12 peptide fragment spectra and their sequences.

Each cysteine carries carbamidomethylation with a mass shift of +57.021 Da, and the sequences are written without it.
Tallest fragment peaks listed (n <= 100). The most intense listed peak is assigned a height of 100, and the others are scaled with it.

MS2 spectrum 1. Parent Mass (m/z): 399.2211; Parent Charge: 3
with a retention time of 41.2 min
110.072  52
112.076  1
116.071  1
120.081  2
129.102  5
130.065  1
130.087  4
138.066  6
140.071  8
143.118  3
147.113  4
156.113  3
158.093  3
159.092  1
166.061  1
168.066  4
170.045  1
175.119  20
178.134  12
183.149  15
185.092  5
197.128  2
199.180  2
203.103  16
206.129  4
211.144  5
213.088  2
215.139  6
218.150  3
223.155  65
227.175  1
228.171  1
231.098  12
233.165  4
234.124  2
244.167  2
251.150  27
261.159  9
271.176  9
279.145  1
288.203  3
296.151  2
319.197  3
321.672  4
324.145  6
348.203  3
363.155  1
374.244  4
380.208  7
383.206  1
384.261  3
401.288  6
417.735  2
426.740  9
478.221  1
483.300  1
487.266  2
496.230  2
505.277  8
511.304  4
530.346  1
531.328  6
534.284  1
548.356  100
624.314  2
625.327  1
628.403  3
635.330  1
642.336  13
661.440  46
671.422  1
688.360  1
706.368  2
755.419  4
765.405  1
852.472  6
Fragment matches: y1 (147.113) | y2 (218.150) | y3 (319.197) | y4 (505.277) | y5 (642.336) | y5++ (321.672) | y6 (755.419) | y7 (852.472) | y7++ (426.740) | b2 (231.098) | y1-H2O (129.102) | y1-NH3 (130.087) | y4-H2O (487.266) | y7-H2O++ (417.735) | b2-H2O (213.088) | a2 (203.103) | PIH internal (348.203) | HWTA internal (496.230) | PIHW internal (534.284) | PIHWT internal (635.330) | PIHWTA internal (706.368) | immonium H (110.072) | immonium W (159.092)
Putative peptide: TEIPIHWTAK
Match probability: 0.99
Lower-ranked matches: none found
Mods: none; Formula: C56H86N14O15; Protein match: Dipeptidase 2 (DPEP2, Q9H4A9); Species: Homo sapiens

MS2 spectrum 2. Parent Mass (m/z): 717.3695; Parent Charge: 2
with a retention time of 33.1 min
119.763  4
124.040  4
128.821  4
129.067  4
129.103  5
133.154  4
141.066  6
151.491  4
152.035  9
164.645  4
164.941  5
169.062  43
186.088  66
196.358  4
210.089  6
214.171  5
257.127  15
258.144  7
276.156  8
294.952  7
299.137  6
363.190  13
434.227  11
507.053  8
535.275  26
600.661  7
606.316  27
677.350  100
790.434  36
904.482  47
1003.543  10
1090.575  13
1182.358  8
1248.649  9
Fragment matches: y2 (276.156) | y3 (363.190) | y4 (434.227) | y5 (535.275) | y6 (606.316) | y7 (677.350) | y8 (790.434) | y9 (904.482) | y10 (1003.543) | y11 (1090.575) | y13 (1248.649) | b2 (186.088) | b3 (257.127) | y1-H2O (129.103) | y2-H2O (258.144) | b2-NH3 (169.062)
Putative peptide: GQASSVNIAATASEK
Match probability: 0.99
Lower-ranked matches: none found
Mods: none; Formula: C58H100N18O24; Protein match: Ras-specific guanine nucleotide-releasing factor RalGPS2 (RALGPS2, Q86X27); Species: Homo sapiens

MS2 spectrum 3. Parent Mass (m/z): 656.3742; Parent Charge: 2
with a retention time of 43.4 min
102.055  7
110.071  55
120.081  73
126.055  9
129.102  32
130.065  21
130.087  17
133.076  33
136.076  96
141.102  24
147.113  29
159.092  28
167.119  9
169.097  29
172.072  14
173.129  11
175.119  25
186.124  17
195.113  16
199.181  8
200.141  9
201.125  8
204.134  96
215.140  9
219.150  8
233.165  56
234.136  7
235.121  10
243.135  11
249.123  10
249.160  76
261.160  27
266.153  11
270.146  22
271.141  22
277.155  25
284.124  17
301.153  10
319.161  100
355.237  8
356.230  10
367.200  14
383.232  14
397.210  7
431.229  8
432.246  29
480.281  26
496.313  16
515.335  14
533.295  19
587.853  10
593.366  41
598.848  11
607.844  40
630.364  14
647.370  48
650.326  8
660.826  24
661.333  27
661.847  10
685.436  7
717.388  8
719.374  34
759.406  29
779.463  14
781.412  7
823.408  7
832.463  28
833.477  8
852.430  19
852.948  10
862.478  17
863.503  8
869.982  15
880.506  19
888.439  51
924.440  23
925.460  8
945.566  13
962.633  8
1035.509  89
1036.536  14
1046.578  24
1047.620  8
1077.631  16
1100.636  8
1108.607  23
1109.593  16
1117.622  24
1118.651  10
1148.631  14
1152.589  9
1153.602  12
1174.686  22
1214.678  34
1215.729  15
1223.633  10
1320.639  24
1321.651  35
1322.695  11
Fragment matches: y1 (147.113) | y2 (204.134) | y3 (319.161) | y4 (432.246) | y5 (533.295) | y6 (719.374) | y7 (832.463) | y9 (1046.578) | y10 (1117.622) | y11 (1214.678) | y11++ (607.844) | b2 (195.113) | b3 (266.153) | b4 (367.200) | b5 (480.281) | b6 (593.366) | b10 (1108.607) | y1-H2O (129.102) | y1-NH3 (130.087) | y2-H2O (186.124) | y3-H2O (301.153) | b8-H2O (862.478) | a2 (167.119) | precursor-H2O++ (647.370) | PAT internal (270.146) | PATI internal (383.232) | PATII internal (496.313) | immonium W (159.092)
Putative peptide: PPATIIWTLN(deam)GK
Match probability: 0.90
Lower-ranked matches: none found
Mods: deamidation on N10; Formula: C62H98N14O17; Protein match: Myosin light chain kinase, smooth muscle (MYLK, Q15746); Species: Homo sapiens

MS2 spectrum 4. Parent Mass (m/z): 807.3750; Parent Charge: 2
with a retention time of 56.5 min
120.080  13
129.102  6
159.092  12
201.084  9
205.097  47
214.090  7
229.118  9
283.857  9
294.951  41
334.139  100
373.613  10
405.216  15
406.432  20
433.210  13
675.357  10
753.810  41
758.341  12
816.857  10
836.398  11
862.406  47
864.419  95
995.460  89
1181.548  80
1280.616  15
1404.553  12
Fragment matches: y8 (864.419) | y9 (995.460) | y10 (1181.548) | y11 (1280.616) | b2 (205.097) | b3 (334.139) | b4 (433.210) | y1-H2O (129.102) | a4 (405.216) | EV internal (229.118) | immonium F (120.080) | immonium W (159.092)
Putative peptide: FGEVWMGTWNGTTK
Match probability: 0.90
Lower-ranked matches: none found
Mods: none; Formula: C74H104N18O21S; Protein match: Tyrosine-protein kinase Yes (YES1, P07947); Species: Homo sapiens

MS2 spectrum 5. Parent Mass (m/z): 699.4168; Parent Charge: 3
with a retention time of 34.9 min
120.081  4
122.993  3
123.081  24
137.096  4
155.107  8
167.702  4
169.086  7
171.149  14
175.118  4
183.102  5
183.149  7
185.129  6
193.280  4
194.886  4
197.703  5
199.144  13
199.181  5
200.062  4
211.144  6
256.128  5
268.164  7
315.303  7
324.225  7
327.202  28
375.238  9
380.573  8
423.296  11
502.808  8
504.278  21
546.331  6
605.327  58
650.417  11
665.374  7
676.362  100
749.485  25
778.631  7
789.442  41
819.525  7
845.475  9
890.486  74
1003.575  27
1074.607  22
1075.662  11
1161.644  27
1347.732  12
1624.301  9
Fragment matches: y1 (175.118) | y3 (375.238) | y4 (504.278) | y5 (605.327) | y6 (676.362) | y7 (789.442) | y8 (890.486) | y9 (1003.575) | y10 (1074.607) | y11 (1161.644) | y13 (1347.732) | b2 (199.144) | b3 (327.202) | b6 (650.417) | b7 (749.485) | y13-H2O++ (665.374) | b11-H2O (1075.662) | a2 (171.149) | PL-CO internal (183.149) | AL internal (185.129) | PL internal (211.144) | PLL internal (324.225) | PLLV internal (423.296)
Putative peptide: VVQPLLVSVSALTLATETVR
Match probability: 0.99
Lower-ranked matches: none found
Mods: none; Formula: C94H166N24O29; Protein match: T-complex protein 1 subunit delta (CCT4, P50991); Species: Homo sapiens

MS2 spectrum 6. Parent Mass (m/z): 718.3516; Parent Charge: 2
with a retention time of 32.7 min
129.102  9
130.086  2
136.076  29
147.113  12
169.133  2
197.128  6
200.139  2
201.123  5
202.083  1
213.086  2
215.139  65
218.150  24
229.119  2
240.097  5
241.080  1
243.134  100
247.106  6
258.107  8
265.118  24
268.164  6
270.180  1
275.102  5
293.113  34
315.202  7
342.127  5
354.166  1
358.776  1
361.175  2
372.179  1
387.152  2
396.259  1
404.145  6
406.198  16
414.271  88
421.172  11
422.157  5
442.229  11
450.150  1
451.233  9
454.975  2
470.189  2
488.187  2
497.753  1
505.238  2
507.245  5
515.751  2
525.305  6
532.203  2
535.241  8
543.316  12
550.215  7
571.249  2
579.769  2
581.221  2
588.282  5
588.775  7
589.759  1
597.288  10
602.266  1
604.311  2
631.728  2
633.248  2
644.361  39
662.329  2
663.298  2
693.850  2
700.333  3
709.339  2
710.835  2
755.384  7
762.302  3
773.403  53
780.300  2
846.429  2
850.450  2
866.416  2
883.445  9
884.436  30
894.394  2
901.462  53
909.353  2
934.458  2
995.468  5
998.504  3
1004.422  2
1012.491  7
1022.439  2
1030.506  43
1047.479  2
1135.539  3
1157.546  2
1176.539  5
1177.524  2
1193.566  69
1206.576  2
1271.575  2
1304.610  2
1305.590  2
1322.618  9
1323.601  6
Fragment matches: y1 (147.113) | y2 (218.150) | y4 (414.271) | y5 (543.316) | y6 (644.361) | y7 (773.403) | y8 (901.462) | y8++ (451.233) | y9 (1030.506) | y9++ (515.751) | y10 (1193.566) | y10++ (597.288) | y11 (1322.618) | b2 (243.134) | b3 (406.198) | b4 (535.241) | b5 (663.298) | b8 (1022.439) | y1-H2O (129.102) | y1-NH3 (130.086) | y2-H2O (200.139) | y2-NH3 (201.123) | y4-H2O (396.259) | y5-H2O (525.305) | y8-H2O (883.445) | y8-NH3 (884.436) | y8-H2O++ (442.229) | y9-H2O (1012.491) | y9-NH3++ (507.245) | y10-NH3 (1176.539) | y10-H2O++ (588.282) | y10-NH3++ (588.775) | y11-H2O (1304.610) | y11-NH3 (1305.590) | b8-H2O (1004.422) | b11-H2O (1271.575) | a2 (215.139) | precursor-H2O++ (709.339) | PV-CO internal (169.133) | PV internal (197.128) | EQ-H2O internal (240.097) | EQ internal (258.107) | EY-CO internal (265.118) | PVA internal (268.164) | EY-H2O internal (275.102) | EY internal (293.113) | EQE internal (387.152) | EYE-H2O internal (404.145) | YEQ internal (421.172) | EYE internal (422.157) | EYEQ internal (550.215) | immonium Y (136.076)
Putative peptide: IEYEQETEPVAK
Match probability: 0.99
Lower-ranked matches: none found
Mods: none; Formula: C63H98N14O24; Protein match: Protein MAK16 homolog (MAK16, Q9BXY0); Species: Homo sapiens

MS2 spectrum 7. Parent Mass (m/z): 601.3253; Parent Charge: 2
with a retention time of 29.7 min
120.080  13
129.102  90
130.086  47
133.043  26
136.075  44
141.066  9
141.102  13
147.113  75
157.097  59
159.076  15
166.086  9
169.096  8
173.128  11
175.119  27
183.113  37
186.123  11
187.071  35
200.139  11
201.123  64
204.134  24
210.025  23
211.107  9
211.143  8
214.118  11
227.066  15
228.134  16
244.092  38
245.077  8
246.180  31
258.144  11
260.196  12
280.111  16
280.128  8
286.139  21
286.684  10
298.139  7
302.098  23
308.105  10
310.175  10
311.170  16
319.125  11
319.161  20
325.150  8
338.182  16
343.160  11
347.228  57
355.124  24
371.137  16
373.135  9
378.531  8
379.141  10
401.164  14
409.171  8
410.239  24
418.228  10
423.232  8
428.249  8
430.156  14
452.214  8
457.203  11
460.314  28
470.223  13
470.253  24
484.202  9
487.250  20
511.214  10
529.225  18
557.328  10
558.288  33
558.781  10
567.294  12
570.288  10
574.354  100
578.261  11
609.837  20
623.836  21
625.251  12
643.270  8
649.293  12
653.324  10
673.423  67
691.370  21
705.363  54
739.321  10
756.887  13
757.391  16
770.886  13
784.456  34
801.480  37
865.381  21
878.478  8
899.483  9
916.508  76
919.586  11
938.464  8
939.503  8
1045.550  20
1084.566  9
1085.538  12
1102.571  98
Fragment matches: y1 (147.113) | y2 (246.180) | y3 (347.228) | y4 (460.314) | y5 (574.354) | y6 (673.423) | y7 (801.480) | y8 (916.508) | y9 (1045.550) | y10 (1102.571) | b2 (157.097) | b3 (286.139) | b4 (401.164) | b5 (529.225) | y1-NH3 (130.086) | y5-NH3 (557.328) | y7-NH3 (784.456) | y8-NH3 (899.483) | y10-H2O (1084.566) | y10-NH3 (1085.538) | b5-H2O (511.214) | b9-H2O (938.464) | a2 (129.102) | a3 (258.144) | GE-CO internal (159.076) | TV-CO internal (173.128) | TV-H2O internal (183.113) | VN-CO internal (186.123) | GE internal (187.071) | QV-CO internal (200.139) | TV internal (201.123) | VN internal (214.118) | ED-H2O internal (227.066) | QV internal (228.134) | DQ internal (244.092) | ED internal (245.077) | GED internal (302.098) | DQV internal (343.160) | EDQ-H2O internal (355.124) | EDQ internal (373.135) | VNLT internal (428.249) | GEDQ internal (430.156) | DQVN internal (457.203)
Putative peptide: VGEDQVNLTVK
Match probability: 0.99
Lower-ranked matches: none found
Mods: none; Formula: C51H88N14O19; Protein match: Myosin-binding protein C, cardiac-type (MYBPC3, Q14896); Species: Homo sapiens

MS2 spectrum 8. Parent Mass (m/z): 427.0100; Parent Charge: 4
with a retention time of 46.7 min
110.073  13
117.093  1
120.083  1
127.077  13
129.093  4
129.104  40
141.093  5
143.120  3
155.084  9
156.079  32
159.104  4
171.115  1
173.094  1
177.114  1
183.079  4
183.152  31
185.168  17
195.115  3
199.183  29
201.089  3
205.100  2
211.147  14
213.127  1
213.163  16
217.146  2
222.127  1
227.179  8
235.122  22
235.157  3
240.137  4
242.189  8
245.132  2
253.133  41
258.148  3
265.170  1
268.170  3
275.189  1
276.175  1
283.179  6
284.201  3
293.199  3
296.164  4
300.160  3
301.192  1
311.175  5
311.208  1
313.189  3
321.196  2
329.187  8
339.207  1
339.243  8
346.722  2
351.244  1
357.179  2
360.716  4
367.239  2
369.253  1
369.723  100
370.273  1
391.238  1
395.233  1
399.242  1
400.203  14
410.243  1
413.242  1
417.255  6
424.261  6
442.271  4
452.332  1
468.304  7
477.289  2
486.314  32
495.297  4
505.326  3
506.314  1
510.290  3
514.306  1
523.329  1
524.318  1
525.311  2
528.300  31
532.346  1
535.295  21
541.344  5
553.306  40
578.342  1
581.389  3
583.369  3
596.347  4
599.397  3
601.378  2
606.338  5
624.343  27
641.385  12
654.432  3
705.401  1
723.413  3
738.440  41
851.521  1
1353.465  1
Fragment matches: y1 (156.079) | y2 (253.133) | y3 (400.203) | y4 (528.300) | y5 (641.385) | y5++ (321.196) | y6 (738.440) | y6++ (369.723) | y7 (851.521) | y9++ (532.346) | b2 (201.089) | b4 (442.271) | y2-H2O (235.122) | y4-H2O (510.290) | b2-H2O (183.079) | b3-H2O (296.164) | b4-H2O (424.261) | b4-NH3++ (213.127) | b5-H2O (553.306) | b6-H2O (624.343) | b7-H2O (723.413) | b10-NH3++ (524.318) | a2 (173.094) | AV-CO internal (143.120) | AV internal (171.115) | LP-CO internal (183.152) | VI-CO internal (185.168) | IL-CO internal (199.183) | LP internal (211.147) | VI internal (213.163) | IL internal (227.179) | KE-H2O internal (240.137) | LK internal (242.189) | FP internal (245.132) | KE internal (258.148) | KF internal (276.175) | AVI internal (284.201) | EAV internal (300.160) | KEA-H2O internal (311.175) | KEA internal (329.187) | PIK internal (339.243) | EAVI internal (413.242) | LPIK internal (452.332) | PIKF internal (486.314) | PIKFP internal (583.369) | immonium H (110.073) | immonium F (120.083)
Putative peptide: EALKEAVILPIKFPH
Match probability: 0.98
Lower-ranked matches: none found
Mods: none; Formula: C82H133N19O20

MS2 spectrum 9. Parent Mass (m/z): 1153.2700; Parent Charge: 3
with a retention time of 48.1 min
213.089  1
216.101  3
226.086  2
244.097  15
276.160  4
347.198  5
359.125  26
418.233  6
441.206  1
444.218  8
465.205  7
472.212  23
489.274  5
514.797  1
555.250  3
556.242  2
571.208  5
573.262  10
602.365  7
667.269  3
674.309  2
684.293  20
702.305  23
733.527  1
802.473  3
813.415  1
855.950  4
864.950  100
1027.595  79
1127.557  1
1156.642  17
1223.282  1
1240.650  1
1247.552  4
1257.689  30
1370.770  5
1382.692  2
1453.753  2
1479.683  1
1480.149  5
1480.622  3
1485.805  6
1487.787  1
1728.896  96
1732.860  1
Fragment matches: y2 (276.160) | y3 (347.198) | y4 (418.233) | y5 (489.274) | y6 (602.365) | y8 (802.473) | y10 (1027.595) | y11 (1156.642) | y12 (1257.689) | y13 (1370.770) | y14 (1485.805) | y16 (1728.896) | y16++ (864.950) | y16-H2O++ (855.950) | QS internal (216.101) | NE-H2O internal (226.086) | NE internal (244.097) | NED internal (359.125) | NEDI internal (472.212)
Putative peptide: (carb)-KASRELWMRVWSRNEDITEPQSILAAAEK
Match probability: 0.90
Lower-ranked matches: none found
Mods: carbamylation on the N-terminus; Formula: C150H241N45O47S; Protein match: Glutathione S-transferase kappa 1 (GSTK1, Q9Y2Q3); Species: Homo sapiens

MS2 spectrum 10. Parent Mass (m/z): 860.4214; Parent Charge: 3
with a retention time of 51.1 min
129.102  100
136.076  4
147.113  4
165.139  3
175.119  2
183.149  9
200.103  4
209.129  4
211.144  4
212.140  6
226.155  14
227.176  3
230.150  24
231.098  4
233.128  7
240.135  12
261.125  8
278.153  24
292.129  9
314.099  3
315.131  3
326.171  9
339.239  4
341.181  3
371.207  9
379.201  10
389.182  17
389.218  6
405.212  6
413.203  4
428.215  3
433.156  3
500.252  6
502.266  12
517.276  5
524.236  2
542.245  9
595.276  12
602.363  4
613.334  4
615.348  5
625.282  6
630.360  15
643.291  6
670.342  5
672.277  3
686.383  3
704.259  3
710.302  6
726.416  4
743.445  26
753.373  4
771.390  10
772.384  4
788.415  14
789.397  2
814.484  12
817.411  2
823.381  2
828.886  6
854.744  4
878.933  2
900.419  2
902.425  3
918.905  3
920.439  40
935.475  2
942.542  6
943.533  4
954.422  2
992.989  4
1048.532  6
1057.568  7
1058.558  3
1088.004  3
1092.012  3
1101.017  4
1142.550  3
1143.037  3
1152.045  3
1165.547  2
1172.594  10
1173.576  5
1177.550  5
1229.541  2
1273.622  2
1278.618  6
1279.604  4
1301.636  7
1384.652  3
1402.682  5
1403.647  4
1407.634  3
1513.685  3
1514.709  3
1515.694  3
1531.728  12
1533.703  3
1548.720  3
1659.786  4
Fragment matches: y2 (278.153) | y3 (379.201) | y5 (595.276) | y6 (710.302) | y7 (823.381) | y8 (920.439) | y9 (1048.532) | y11 (1278.618) | y16++ (918.905) | y20++ (1177.550) | b2 (226.155) | b3 (389.218) | b4 (517.276) | b5 (630.360) | b6 (743.445) | b7 (814.484) | b8 (942.542) | b9 (1057.568) | b10 (1172.594) | b11 (1301.636) | b12 (1402.682) | b13 (1531.728) | b15++ (878.933) | b16++ (935.475) | b17++ (992.989) | y2-NH3 (261.125) | y8-H2O (902.425) | b2-NH3 (209.129) | b3-H2O (371.207) | b4-NH3 (500.252) | b5-NH3 (613.334) | b6-NH3 (726.416) | b13-NH3 (1514.709) | b20-H2O++ (1142.550) | b20-NH3++ (1143.037) | a5 (602.363) | precursor-NH3+++ (854.744) | PI-CO internal (183.149) | AQ internal (200.103) | PI internal (211.144) | TK-H2O internal (212.140) | LI internal (227.176) | TK internal (230.150) | ET internal (231.098) | YQ internal (292.129) | AQD internal (315.131) | PID internal (326.171) | KPI internal (339.239) | PYQ internal (389.182) | YQL internal (405.212) | PIDS internal (413.203) | IAQD internal (428.215) | DSET internal (433.156) | PYQL internal (502.266) | PIDSE internal (542.245) | PYQLI internal (615.348) | PIDSET internal (643.291) | PYQLIA internal (686.383) | immonium Y (136.076)
Putative peptide: KPYQLIAQDN(deam)ETEKPIDSETKM
Match probability: 0.95
Lower-ranked matches: none found
Mods: deamidation on N10; Formula: C111H179N27O41S; Protein match: Excitatory amino acid transporter 1 (SLC1A3, P43003); Species: Homo sapiens

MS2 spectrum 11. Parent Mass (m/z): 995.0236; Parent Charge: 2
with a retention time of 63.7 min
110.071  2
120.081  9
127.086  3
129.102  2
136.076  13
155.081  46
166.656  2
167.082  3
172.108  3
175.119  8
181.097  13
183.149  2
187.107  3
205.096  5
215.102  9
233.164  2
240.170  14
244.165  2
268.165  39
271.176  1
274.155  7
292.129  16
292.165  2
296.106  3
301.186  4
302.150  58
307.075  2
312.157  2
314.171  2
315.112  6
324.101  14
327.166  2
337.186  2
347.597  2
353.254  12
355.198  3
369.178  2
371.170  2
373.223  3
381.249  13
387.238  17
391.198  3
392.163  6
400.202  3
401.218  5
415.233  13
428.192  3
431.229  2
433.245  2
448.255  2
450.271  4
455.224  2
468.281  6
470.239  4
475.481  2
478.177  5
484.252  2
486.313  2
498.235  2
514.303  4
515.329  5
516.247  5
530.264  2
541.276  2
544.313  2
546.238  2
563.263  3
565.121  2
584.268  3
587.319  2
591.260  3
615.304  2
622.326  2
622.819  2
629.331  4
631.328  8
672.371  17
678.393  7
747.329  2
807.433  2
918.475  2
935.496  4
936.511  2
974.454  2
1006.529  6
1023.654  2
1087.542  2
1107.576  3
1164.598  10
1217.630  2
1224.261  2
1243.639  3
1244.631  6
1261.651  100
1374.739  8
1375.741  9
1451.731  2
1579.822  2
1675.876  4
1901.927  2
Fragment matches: y1 (175.119) | y5 (515.329) | y6 (678.393) | y7 (807.433) | y8 (935.496) | y9 (1006.529) | y10 (1107.576) | y11 (1164.598) | y12 (1261.651) | y12++ (631.328) | y13 (1374.739) | y16 (1675.876) | b2 (215.102) | b3 (314.171) | y2-NH3 (271.176) | y12-H2O (1243.639) | y12-NH3 (1244.631) | y12-H2O++ (622.326) | y12-NH3++ (622.819) | a2 (187.107) | LPG internal (268.165) | PGF internal (302.150) | DVP internal (312.157) | PGTA internal (327.166) | DVPG internal (369.178) | YGGI internal (391.198) | VPGF internal (401.218) | PGFL internal (415.233) | PGTAQ internal (455.224) | PGTAQE internal (584.268) | immonium F (120.081) | immonium Y (136.076) | y13 M+1 (1375.741)
Putative peptide: VDVPGFLPGTAQEYGGIIR
Match probability: 0.99
Lower-ranked matches: none found
Mods: none; Formula: C91H141N23O27; Protein match: Propionyl-CoA carboxylase beta chain, mitochondrial (PCCB, P05166); Species: Homo sapiens

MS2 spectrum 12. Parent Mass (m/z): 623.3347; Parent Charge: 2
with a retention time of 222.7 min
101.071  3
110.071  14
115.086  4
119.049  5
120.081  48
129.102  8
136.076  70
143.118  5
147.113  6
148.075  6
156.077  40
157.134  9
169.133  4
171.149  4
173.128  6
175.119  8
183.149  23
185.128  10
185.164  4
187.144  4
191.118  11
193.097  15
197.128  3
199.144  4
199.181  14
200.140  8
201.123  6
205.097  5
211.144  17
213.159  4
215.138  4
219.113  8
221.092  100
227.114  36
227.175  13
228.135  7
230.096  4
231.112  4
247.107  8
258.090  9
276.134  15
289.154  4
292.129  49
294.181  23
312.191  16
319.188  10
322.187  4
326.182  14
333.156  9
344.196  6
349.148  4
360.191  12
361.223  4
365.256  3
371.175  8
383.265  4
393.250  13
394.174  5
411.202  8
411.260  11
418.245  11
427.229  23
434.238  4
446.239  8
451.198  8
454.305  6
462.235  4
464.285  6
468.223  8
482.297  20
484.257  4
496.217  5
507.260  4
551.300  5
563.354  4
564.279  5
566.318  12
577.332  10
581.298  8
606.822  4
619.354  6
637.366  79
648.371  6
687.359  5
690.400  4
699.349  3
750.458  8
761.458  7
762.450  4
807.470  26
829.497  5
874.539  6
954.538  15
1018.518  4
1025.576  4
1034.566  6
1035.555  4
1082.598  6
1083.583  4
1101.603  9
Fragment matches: y1 (156.077) | y2 (227.114) | y3 (326.182) | y4 (427.229) | y6 (637.366) | y6++ (319.188) | y8 (807.470) | y9 (954.538) | y10 (1025.576) | y11 (1082.598) | b2 (221.092) | b3 (292.129) | b5 (496.217) | y6-H2O (619.354) | a2 (193.097) | a5 (468.223) | TV-CO internal (173.128) | LP-CO internal (183.149) | IT-CO internal (187.144) | AF-CO internal (191.118) | IT-H2O internal (197.128) | TV internal (201.123) | FG internal (205.097) | LP internal (211.144) | IT internal (215.138) | AF internal (219.113) | GAF internal (276.134) | PIT-H2O internal (294.181) | PIT internal (312.191) | GAFG internal (333.156) | PITV internal (411.260) | PITVA internal (482.297) | immonium H (110.071) | immonium F (120.081) | immonium Y (136.076)
Putative peptide: YGAFGLPITVAH
Match probability: 0.99
Lower-ranked matches: none found
Mods: none; Formula: C60H88N14O15; Protein match: Glutathione S-transferase kappa 1 (GSTK1, Q9Y2Q3); Species: Homo sapiens

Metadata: Source organism: Homo sapiens. Frag. method: HCD.